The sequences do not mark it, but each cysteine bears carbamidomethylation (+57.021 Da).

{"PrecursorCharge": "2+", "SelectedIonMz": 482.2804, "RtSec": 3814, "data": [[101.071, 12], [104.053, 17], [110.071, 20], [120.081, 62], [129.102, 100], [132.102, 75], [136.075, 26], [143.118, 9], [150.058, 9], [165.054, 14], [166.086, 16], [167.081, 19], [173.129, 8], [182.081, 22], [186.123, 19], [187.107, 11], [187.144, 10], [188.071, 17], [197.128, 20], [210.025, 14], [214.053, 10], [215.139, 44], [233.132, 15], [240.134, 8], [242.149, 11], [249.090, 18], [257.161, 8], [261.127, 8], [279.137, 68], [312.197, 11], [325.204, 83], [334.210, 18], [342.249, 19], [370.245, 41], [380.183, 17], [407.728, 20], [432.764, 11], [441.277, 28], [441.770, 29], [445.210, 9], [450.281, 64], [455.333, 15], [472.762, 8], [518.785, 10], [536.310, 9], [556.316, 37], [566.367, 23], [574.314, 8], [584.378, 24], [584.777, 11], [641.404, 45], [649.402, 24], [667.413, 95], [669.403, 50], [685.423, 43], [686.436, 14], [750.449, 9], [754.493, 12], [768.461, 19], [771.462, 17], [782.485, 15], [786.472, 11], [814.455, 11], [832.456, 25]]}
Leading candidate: KGAILTTM[Oxidation]L
Conf.: almost certain, 99%
Mods: oxidation on M8
Calculated monoisotopic mass: 962.5471 Da
Precursor error: -0.8 ppm
Explained intensity: 44%
Bonds covered: 6 of 8
Neutral mass: 962.546 Da
Explained peaks: [(104.053, "immonium M"), (132.102, "y1"), (186.123, "b2"), (215.139, "y2-CH4SO"), (240.134, "b3-NH3"), (242.149, "internal GAI"), (257.161, "b3"), (261.127, "y2-H2O"), (279.137, "y2"), (334.210, "b7-H2O++"), (342.249, "a4"), (370.245, "b4"), (380.183, "y3"), (407.728, "b8-H2O++"), (450.281, "prec-CH4SO++"), (566.367, "b6-H2O"), (584.378, "b6"), (667.413, "b7-H2O"), (685.423, "b7"), (768.461, "b8-CH4SO"), (771.462, "y8-CH4SO"), (814.455, "b8-H2O"), (832.456, "b8")]

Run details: The sample was taken from Homo sapiens. Sample conditions: material: prefrontal cortex, sarkosyl-insoluble filament extract; clinical group: FTLD-TDP type C; extract: sarkosyl-insoluble, chymotrypsin digest; fraction: 4. The sample was digested using chymotrypsin. Run on Q Exactive Plus, fragmented with HCD.